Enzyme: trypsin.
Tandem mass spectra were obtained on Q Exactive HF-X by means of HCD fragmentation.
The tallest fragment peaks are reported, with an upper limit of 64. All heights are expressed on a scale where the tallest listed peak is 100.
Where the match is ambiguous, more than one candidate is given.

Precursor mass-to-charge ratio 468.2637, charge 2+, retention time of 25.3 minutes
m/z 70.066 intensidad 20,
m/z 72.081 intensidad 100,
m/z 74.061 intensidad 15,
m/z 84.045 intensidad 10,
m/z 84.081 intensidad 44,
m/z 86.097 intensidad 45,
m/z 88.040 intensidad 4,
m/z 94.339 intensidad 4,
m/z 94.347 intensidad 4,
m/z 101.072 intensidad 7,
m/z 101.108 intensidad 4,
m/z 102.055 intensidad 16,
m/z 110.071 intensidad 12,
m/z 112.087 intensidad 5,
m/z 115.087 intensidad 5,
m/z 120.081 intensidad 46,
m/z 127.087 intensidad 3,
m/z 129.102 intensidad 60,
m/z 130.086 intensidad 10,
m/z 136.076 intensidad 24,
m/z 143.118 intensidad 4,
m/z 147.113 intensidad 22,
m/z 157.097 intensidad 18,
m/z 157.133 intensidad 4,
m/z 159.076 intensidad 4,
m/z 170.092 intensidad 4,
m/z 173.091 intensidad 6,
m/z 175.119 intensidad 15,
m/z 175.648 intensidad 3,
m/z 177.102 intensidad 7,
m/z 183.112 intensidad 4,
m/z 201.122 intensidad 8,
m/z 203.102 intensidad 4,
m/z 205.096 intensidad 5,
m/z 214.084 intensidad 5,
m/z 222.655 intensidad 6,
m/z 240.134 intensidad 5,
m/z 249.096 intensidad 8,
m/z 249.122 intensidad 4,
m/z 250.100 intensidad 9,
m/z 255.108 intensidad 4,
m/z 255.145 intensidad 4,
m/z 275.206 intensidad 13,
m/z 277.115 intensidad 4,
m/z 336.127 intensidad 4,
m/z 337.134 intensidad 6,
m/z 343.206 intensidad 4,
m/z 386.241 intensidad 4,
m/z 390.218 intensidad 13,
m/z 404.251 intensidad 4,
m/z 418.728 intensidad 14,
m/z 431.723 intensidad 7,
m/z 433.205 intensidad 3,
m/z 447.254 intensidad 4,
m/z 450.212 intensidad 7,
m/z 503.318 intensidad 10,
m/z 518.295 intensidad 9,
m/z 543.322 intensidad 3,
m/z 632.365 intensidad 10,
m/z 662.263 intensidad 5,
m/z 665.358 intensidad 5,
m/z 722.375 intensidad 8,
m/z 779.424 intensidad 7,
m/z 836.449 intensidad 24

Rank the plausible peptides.
VGFEVEKK
ID confidence: 99%

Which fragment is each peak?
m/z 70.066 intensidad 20 n/a,
m/z 72.081 intensidad 100 imm(V),
m/z 74.061 intensidad 15 n/a,
m/z 84.045 intensidad 10 imm(E-H2O),
m/z 84.081 intensidad 44 imm(K-NH3),
m/z 86.097 intensidad 45 n/a,
m/z 88.040 intensidad 4 n/a,
m/z 94.339 intensidad 4 n/a,
m/z 94.347 intensidad 4 n/a,
m/z 101.072 intensidad 7 n/a,
m/z 101.108 intensidad 4 imm(K),
m/z 102.055 intensidad 16 imm(E),
m/z 110.071 intensidad 12 n/a,
m/z 112.087 intensidad 5 n/a,
m/z 115.087 intensidad 5 n/a,
m/z 120.081 intensidad 46 imm(F),
m/z 127.087 intensidad 3 n/a,
m/z 129.102 intensidad 60 a2,
m/z 130.086 intensidad 10 y1-NH3,
m/z 136.076 intensidad 24 n/a,
m/z 143.118 intensidad 4 n/a,
m/z 147.113 intensidad 22 y1,
m/z 157.097 intensidad 18 b2,
m/z 157.133 intensidad 4 n/a,
m/z 159.076 intensidad 4 n/a,
m/z 170.092 intensidad 4 n/a,
m/z 173.091 intensidad 6 n/a,
m/z 175.119 intensidad 15 n/a,
m/z 175.648 intensidad 3 n/a,
m/z 177.102 intensidad 7 int GF-CO,
m/z 183.112 intensidad 4 n/a,
m/z 201.122 intensidad 8 n/a,
m/z 203.102 intensidad 4 n/a,
m/z 205.096 intensidad 5 int GF,
m/z 214.084 intensidad 5 n/a,
m/z 222.655 intensidad 6 n/a,
m/z 240.134 intensidad 5 n/a,
m/z 249.096 intensidad 8 n/a,
m/z 249.122 intensidad 4 int FE-CO,
m/z 250.100 intensidad 9 n/a,
m/z 255.108 intensidad 4 n/a,
m/z 255.145 intensidad 4 n/a,
m/z 275.206 intensidad 13 y2,
m/z 277.115 intensidad 4 int FE,
m/z 336.127 intensidad 4 n/a,
m/z 337.134 intensidad 6 n/a,
m/z 343.206 intensidad 4 n/a,
m/z 386.241 intensidad 4 y3-H2O,
m/z 390.218 intensidad 13 y6(2+),
m/z 404.251 intensidad 4 y3,
m/z 418.728 intensidad 14 y7(2+),
m/z 431.723 intensidad 7 n/a,
m/z 433.205 intensidad 3 b4,
m/z 447.254 intensidad 4 n/a,
m/z 450.212 intensidad 7 n/a,
m/z 503.318 intensidad 10 y4,
m/z 518.295 intensidad 9 n/a,
m/z 543.322 intensidad 3 n/a,
m/z 632.365 intensidad 10 y5,
m/z 662.263 intensidad 5 n/a,
m/z 665.358 intensidad 5 n/a,
m/z 722.375 intensidad 8 n/a,
m/z 779.424 intensidad 7 y6,
m/z 836.449 intensidad 24 y7

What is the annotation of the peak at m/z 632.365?
At m/z 632.365: y5, corresponding to the last 5 residues (EVEKK), charge 1+.

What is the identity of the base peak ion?
m/z: 72.081 | Ion: imm(V) | Description: the immonium ion of valine